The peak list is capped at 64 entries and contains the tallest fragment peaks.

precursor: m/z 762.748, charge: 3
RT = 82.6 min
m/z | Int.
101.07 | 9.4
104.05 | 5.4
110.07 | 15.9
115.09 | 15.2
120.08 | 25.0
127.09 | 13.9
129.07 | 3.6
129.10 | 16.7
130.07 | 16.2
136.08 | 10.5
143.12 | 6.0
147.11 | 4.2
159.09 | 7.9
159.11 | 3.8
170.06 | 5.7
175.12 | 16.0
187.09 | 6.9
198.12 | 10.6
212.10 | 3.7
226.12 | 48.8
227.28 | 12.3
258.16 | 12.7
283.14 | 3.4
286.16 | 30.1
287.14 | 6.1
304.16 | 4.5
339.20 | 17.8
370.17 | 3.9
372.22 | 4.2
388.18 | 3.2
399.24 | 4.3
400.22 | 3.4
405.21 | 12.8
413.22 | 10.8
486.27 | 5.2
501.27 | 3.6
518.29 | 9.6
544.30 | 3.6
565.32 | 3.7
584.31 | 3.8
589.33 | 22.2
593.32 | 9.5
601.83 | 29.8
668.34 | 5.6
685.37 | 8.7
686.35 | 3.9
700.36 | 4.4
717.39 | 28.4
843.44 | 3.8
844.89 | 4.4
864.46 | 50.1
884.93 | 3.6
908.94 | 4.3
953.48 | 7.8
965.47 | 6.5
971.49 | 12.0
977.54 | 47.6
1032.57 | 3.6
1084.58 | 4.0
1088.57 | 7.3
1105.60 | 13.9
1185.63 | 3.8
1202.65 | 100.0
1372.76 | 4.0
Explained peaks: y1 = 175.12; y2 = 304.16; y3 = 405.21; y4 = 518.29; y5 = 589.33; y6 = 717.39; y7 = 864.46; y8 = 977.54; y9 = 1105.60; y10 = 1202.65; y10^2 = 601.83; y12 = 1372.76; b2 = 286.16; b3 = 399.24; b4 = 486.27; b6 = 685.37; b8 = 843.44; b10 = 971.49; b11 = 1084.58; y2-NH3 = 287.14; y3-NH3 = 388.18; y4-NH3 = 501.27; y6-NH3 = 700.36; y9-NH3 = 1088.57; y9-H2O^2 = 544.30; y10-NH3 = 1185.63; y10-NH3^2 = 593.32; b6-NH3 = 668.34; b10-H2O = 953.48; a2 = 258.16; internal GA = 129.07; internal PQ-CO = 198.12; internal PQ = 226.12; internal IPQ = 339.20; internal LSAQ = 400.22; Imm-Q = 101.07; Imm-F = 120.08; Imm-W = 159.09
Interpretation: VWLSAQTGAGIPQLFQALTER
P(correct): 0.98
Not ruled out: none close
Mods: none
Elemental formula: C104H164N28O30
Share of listed intensity explained: 76%
Neutral mass: 2285.222 Da
Residues whose order the peaks leave open: V1-W2, A5-Q6, T7-G8

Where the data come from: Proteins were subjected to digestion with trypsin. Spectra were acquired by HCD fragmentation.